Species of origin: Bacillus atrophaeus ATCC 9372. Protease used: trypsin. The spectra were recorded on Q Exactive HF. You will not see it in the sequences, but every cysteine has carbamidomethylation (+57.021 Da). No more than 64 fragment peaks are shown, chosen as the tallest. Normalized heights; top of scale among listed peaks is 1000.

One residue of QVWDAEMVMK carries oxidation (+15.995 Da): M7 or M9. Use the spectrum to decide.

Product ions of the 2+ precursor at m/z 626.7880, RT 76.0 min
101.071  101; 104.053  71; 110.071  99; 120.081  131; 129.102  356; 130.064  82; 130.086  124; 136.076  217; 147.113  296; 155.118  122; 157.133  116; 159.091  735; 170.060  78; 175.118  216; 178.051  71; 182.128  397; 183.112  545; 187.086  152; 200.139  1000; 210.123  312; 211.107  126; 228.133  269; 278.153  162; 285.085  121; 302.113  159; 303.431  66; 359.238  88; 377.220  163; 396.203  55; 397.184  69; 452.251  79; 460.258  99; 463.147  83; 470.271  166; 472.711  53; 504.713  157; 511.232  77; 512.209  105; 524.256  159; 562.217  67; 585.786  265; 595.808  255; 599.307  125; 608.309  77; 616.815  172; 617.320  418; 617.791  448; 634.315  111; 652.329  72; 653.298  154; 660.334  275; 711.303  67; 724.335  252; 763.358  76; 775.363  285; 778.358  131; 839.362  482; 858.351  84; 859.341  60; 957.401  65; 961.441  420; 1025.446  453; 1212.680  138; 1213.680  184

With the modification at M7, the peptide reads QVWDAEM[Oxidation]VMK. The ion evidence from y2 at 278.153 and y3 at 377.220 matches a modified M7 and not a modification on M9.

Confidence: confident, 99%
Fragment assignments: 200.139 = a2, 159.091 = immonium W, 839.362 = y7, 1025.446 = y8, 961.441 = y8-CH4SO, 129.102 = y1-H2O, 210.123 = b2-H2O, 147.113 = y1, 775.363 = y7-CH4SO, 660.334 = y6-CH4SO, 228.133 = b2, 724.335 = y6, 377.220 = y3, 278.153 = y2, 302.113 = WD internal, 524.256 = y4, 504.713 = y8-NH3++, 653.298 = y5, 211.107 = b2-NH3, 130.086 = y1-NH3, 512.209 = b4-NH3, 101.071 = a1, 460.258 = y4-CH4SO, 858.351 = b7-H2O, 463.147 = DAEM[Oxidation] internal, 511.232 = b4-H2O, 104.053 = immonium M, 397.184 = b3-NH3, 711.303 = b6-H2O, 396.203 = b3-H2O